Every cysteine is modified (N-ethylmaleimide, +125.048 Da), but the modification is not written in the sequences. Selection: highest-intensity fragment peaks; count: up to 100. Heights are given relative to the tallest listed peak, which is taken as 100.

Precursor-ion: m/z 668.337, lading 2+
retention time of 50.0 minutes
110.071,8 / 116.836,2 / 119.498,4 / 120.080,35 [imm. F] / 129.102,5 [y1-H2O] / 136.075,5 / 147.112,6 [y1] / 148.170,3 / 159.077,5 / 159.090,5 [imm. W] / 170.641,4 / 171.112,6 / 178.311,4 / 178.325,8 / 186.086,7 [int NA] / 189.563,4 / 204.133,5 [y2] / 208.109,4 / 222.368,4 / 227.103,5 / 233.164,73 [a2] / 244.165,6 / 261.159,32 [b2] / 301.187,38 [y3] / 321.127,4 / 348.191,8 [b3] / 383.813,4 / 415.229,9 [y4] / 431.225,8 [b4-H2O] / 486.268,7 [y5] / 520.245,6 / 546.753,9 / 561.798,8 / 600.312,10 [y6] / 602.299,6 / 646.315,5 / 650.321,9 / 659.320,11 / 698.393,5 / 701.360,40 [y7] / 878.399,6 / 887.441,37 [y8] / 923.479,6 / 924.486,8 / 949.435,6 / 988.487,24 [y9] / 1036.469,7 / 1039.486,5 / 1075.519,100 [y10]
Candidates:
1. FLSTWTNANPGK, 99%
Modified residues: none
Formula: C61H90N16O18
Calculated monoisotopic mass: 1334.6619 Da
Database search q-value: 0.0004
Precursor neutral mass: 1334.659 Da
Stretches of unproven order: F1-L2

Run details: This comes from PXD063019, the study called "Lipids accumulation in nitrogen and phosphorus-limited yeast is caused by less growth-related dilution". Organisms in this study: Yarrowia lipolytica and Rhodotorula toruloides. The study tests whether lipid accumulation in nitrogen- or phosphorus-limited oleaginous yeasts comes from higher lipid biosynthetic flux or from less dilution by growth, using 13C-glucose tracing and quantitative proteomics in Rhodotorula toruloides and Yarrowia lipolytica. These runs are label-free, absolute-quantification proteomics of R. toruloides lysate spiked with the UPS2 standard and fractionated by reverse-phase HPLC. Experimental condition: strain: IFO0880; material: cells; method: label-free data-dependent acquisition, Orbitrap Fusion Lumos. The sample was digested using trypsin. Fragmentation was carried out by HCD.